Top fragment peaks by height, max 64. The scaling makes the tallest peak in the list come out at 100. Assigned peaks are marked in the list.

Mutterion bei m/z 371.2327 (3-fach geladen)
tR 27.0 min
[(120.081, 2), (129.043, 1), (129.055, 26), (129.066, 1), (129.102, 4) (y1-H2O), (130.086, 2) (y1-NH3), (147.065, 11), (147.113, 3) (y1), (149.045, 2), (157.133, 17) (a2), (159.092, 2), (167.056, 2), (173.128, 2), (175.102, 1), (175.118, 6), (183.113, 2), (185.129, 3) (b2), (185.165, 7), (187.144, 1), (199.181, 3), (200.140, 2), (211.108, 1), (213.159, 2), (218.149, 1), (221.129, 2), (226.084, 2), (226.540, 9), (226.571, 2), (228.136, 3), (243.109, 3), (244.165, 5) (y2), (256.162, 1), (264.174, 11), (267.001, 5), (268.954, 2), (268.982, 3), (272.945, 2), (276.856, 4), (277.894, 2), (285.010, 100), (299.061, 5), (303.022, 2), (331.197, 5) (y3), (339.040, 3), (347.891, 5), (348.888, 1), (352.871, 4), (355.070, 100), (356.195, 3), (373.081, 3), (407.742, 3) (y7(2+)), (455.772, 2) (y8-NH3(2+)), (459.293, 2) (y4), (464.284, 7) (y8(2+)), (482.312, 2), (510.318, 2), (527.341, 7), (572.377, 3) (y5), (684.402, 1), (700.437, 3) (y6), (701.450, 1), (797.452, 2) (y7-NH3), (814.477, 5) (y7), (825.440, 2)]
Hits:
- ALLNQLKSPK (confidence 90%)
Mods: none; Elemental formula: C50H90N14O14; Mass error: +0.2 ppm; Neutral mass: 1110.676 Da; Order not fixed by the main ion series: A1-L2

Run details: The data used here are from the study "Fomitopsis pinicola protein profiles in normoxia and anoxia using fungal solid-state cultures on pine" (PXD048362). Organism of origin: Fomitopsis pinicola. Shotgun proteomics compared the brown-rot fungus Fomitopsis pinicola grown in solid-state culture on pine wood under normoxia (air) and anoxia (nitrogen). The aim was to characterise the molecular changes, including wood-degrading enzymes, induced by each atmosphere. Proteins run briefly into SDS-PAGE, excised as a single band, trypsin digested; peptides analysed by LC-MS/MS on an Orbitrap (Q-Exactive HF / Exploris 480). The digestion used trypsin. The instrument used was Orbitrap Exploris 480.